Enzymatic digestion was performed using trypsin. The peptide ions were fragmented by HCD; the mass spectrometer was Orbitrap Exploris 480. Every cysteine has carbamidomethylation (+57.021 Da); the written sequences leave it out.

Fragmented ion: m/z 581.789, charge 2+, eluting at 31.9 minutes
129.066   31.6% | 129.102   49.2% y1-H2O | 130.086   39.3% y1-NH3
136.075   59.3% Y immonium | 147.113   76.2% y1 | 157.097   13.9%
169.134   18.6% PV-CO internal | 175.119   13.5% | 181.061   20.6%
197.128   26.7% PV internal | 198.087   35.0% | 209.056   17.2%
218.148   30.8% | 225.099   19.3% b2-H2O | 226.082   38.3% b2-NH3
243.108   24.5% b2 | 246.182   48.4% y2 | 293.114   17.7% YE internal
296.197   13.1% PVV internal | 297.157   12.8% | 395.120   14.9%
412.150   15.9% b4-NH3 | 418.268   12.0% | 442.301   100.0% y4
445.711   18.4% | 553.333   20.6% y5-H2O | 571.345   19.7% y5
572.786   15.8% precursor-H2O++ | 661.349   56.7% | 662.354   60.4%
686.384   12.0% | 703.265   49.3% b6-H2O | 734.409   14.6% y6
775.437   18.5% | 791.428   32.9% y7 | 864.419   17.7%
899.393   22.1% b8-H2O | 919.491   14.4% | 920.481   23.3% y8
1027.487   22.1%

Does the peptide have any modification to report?
No, none.

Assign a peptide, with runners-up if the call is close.
QNEGYEPVVK
Reliability: 0.99
Lower-ranked matches: none found

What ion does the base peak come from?
m/z 442.301 = y4; the last 4 residues (PVVK), charge 1+.

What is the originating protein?
Glutamate synthase, 4Fe-4S protein, small subunit (gltD, Q1LI92), residues 13 to 22.

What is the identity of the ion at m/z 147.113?
Ion: y1. m/z: 147.113. Corresponds to the last residue (K), charge 1+.